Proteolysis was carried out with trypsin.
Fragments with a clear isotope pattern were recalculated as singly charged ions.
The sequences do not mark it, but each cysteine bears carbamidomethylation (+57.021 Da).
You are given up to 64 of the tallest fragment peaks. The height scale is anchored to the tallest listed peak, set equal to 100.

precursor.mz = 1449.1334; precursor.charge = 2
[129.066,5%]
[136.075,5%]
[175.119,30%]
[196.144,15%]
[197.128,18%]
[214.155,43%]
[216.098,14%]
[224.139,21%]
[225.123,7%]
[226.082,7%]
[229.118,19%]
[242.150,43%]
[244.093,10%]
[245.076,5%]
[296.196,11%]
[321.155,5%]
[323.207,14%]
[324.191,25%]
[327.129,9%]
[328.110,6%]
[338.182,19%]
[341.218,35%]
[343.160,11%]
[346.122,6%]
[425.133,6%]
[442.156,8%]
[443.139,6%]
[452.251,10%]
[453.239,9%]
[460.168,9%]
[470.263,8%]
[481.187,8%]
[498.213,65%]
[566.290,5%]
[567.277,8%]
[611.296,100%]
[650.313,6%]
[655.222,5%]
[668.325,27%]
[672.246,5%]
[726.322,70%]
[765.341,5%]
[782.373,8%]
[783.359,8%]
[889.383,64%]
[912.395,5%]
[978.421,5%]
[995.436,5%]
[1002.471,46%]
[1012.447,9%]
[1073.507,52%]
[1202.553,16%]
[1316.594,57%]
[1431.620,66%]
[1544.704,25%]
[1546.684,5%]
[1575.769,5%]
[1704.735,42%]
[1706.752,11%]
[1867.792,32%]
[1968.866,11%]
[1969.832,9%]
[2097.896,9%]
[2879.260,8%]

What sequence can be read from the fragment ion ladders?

Taking the precursor at m/z 1449.1334 with its charge of 2+, we get a neutral mass of 2896.252 Da.

Beginning at water plus a proton (19.018), read the y ions from the C-terminus:
y1 175.119: +156.101 = R
y2 338.182: +163.063 = Y
y3 498.213: +160.031 = C(+57.02)
y4 611.296: +113.083 = L/I
y5 726.322: +115.026 = D
y6 889.383: +163.061 = Y
y7 1002.471: +113.088 = L/I
y8 1073.507: +71.036 = A
y9 1202.553: +129.046 = E
y10 1316.594: +114.041 = N
y11 1431.620: +115.026 = D
y12 1544.704: +113.084 = L/I
y13 1704.735: +160.031 = C(+57.02)
y14 1867.792: +163.057 = Y
y16 2097.896: +230.104 = a mass that would fit E + T, or M + V
Intact peptide (MH+) less the final y ion: 799.36 = a stretch of undetermined residues

b series, reading in from the N-terminus, initial value a proton (1.007):
b2 242.150: +241.143 = a mass that would fit L/I + Q
b3 341.218: +99.068 = V
b4 470.263: +129.045 = E

The complement of y 2097.896 lies 330.11 from b 470.263: a stretch of undetermined residues

These steps get as far as [241.143 Da]VE[330.11 Da][230.104 Da]YCLDNEALYDLCYR, leaving the gaps open. L is written for L/I.

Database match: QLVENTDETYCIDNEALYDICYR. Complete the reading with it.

241.143: QL, 241.143 by calculation
330.11: NTD, 330.118 by calculation
230.104: ET, 230.090 by calculation
Peptide mass: 2896.253 Da (calculated).

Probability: 99%
Peak labels: 136.075 immonium Y, 175.119 y(1), 214.155 a(2), 216.098 internal NT, 224.139 b(2)-H2O, 225.123 b(2)-NH3, 226.082 internal EN-H2O, 229.118 internal VE, 242.150 b(2), 244.093 internal EN, 245.076 internal DE, 321.155 y(2)-NH3, 323.207 b(3)-H2O, 324.191 b(3)-NH3, 338.182 y(2), 341.218 b(3), 343.160 internal VEN, 346.122 internal TDE, 452.251 b(4)-H2O, 453.239 b(4)-NH3, 460.168 internal ENTD, 470.263 b(4), 481.187 y(3)-NH3, 498.213 y(3), 566.290 b(5)-H2O, 567.277 b(5)-NH3, 611.296 y(4), 668.325 b(6)-NH3, 726.322 y(5), 782.373 b(7)-H2O, 889.383 y(6), 912.395 b(8)-NH3, 1002.471 y(7), 1073.507 y(8), 1202.553 y(9), 1316.594 y(10), 1431.620 y(11), 1544.704 y(12), 1704.735 y(13), 1867.792 y(14), 2097.896 y(16)